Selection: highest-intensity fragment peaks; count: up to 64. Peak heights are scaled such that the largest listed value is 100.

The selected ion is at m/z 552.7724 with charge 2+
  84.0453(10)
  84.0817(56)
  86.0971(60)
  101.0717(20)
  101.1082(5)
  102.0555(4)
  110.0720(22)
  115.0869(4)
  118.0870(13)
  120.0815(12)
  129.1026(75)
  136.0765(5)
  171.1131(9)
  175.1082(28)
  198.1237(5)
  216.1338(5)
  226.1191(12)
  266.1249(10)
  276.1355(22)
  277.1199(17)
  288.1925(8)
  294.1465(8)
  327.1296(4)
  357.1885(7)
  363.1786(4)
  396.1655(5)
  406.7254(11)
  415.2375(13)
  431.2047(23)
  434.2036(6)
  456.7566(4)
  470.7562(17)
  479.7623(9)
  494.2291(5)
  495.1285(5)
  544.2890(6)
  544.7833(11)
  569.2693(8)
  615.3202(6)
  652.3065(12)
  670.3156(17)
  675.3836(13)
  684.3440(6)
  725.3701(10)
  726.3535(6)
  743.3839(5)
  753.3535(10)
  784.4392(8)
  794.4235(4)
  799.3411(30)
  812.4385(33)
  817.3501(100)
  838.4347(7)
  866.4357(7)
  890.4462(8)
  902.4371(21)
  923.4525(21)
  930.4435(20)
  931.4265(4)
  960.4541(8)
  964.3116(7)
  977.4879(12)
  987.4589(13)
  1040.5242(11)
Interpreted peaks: 118.0870 = y1 +V; 175.1082 = y2 +G; 288.1925 = y3 +L; 357.1885 = b3 +AER; 569.2693 = b5 +PD; 670.3156 = b6 +T; 817.3501 = b7 +M[Oxidation]; 930.4435 = b8 +L; 987.4589 = b9 +G; 494.2291 = b9^2; 276.1355 = b5-H2O^2; 652.3065 = b6-H2O; 753.3535 = b7-CH4SO; 799.3411 = b7-H2O; 866.4357 = b8-CH4SO; 902.4371 = a8; 84.0453 = Imm-E-H2O; 86.0971 = Imm-L/I; 102.0555 = Imm-E
First choice: AERPDTM[Oxidation]LGV (almost certain)
Modified residues: oxidation on M7; Elemental formula: C45H77N13O17S; Calculated mass: 1103.5281 Da; Precursor mass error: +1.9 ppm; Matched intensity: 42%; Bonds covered: 6 of 9; Source protein: Acetyl-CoA carboxylase 1 (ACACA, Q13085); Organism: Homo sapiens
Another precursor seems to contribute: KSFQAIHQF [z=2] - 216.1338 = b2; 294.1465 = y2; 431.2047 = y3; 544.2890 = y4; 675.3836 = b6; 743.3839 = y6; 812.4385 = b7; 977.4879 = y8

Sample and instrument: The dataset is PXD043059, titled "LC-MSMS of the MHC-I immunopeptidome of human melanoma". The sample is from Homo sapiens. Sample details: extract: MHC class I immunoprecipitated peptides. No protease step here; the peptides were measured undigested. Tandem mass spectra were obtained on orbitrap.